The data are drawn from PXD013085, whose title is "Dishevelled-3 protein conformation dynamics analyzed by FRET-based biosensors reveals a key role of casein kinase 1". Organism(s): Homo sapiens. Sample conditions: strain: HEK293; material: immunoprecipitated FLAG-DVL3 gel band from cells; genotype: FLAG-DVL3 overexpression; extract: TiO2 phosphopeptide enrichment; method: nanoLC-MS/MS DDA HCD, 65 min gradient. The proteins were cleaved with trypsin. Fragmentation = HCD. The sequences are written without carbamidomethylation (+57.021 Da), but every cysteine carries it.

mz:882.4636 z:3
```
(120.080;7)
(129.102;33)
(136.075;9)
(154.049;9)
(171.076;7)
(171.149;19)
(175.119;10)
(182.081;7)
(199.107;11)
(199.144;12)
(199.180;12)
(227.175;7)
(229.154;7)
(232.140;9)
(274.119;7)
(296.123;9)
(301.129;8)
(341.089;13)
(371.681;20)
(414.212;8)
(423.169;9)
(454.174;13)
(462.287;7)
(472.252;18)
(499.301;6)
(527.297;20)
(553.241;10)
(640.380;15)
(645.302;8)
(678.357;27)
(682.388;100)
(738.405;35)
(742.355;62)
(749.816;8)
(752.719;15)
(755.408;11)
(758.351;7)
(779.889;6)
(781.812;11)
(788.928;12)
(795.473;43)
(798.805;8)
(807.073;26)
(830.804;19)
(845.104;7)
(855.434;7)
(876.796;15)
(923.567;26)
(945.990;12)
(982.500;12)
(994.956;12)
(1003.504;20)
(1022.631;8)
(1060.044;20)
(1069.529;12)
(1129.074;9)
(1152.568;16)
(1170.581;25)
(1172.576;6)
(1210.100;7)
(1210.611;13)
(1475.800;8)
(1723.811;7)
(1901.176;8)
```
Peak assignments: Y immonium = 136.075, y1 = 175.119, int TP = 199.107, a2 = 199.180, b2 = 227.175, int YH = 301.129, int PY[Phospho] = 341.089, int IYH = 414.212, int PY[Phospho]L = 454.174, y8++ = 462.287, y4 = 472.252, a4 = 499.301, b4 = 527.297, int PY[Phospho]LV = 553.241, b5 = 640.380, y6 = 682.388, y12++ = 738.405, y19+++ = 752.719, b6 = 755.408, y13++ = 788.928, y7 = 795.473, y20+++ = 807.073, y8 = 923.567, y16++ = 945.990, b16++ = 982.500, y17++ = 1003.504, y9 = 1022.631, y18++ = 1060.044, b9 = 1069.529, b10-H2O = 1152.568, b10 = 1170.581, y20++ = 1210.100, y20++ isotope = 1210.611, y12 = 1475.800
Candidate peptides:
1. IIYHLDGQETPY[Phospho]LVKLPLPAER - almost certain
Modifications: phosphorylation on Y12
Error: +0.9 ppm
Source protein: Segment polarity protein dishevelled homolog DVL-3 (DVL3, Q92997)
Residues: 6-27
Precursor neutral mass: 2644.369 Da
Residues the ladder does not order: G7-E9, P11-L13, P17-L18, P19-E21